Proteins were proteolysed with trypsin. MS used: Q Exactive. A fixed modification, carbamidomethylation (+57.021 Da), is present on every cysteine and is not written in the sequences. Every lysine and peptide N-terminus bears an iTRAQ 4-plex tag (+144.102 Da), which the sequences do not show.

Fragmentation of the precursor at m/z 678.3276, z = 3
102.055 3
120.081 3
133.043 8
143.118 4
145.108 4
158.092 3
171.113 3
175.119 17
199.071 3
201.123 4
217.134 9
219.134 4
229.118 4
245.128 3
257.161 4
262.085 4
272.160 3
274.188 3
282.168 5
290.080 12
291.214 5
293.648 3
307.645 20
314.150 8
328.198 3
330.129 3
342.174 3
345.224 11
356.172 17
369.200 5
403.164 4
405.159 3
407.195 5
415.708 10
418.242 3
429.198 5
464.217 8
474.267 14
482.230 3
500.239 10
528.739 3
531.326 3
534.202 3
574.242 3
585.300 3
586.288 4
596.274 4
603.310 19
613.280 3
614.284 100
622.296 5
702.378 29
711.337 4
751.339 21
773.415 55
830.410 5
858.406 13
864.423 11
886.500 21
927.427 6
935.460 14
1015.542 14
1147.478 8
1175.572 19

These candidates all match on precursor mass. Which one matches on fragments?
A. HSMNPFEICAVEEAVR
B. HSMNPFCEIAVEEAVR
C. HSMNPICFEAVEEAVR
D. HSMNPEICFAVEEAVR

B: HSMNPFCEIAVEEAVR.

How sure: confident, 99%
Assignments:
102.055,immonium E
120.081,immonium F
133.043,immonium C(cam)
143.118,AV-CO internal
145.108,tag ion
158.092,y1-NH3
171.113,AV internal
175.119,y1
201.123,VE-CO internal
217.134,PF-CO internal
229.118,VE internal
245.128,PF internal
257.161,y2-NH3
262.085,CE-CO internal
274.188,y2
282.168,b1
290.080,CE internal
293.648,y5-NH3^2
307.645,b4^2
328.198,y3-NH3
330.129,EEA internal
345.224,y3
356.172,b5^2
369.200,b2
403.164,CEI internal
405.159,PFC internal
429.198,AVEE internal
474.267,y4
482.230,b3-H2O
500.239,b3
534.202,PFCE internal
574.242,b8^2
585.300,y5-H2O
586.288,y5-NH3
596.274,b4-H2O
603.310,y5
614.284,b4
702.378,y6
711.337,b5
773.415,y7
830.410,a6
858.406,b6
886.500,y8
1015.542,y9
1147.478,b8
1175.572,y10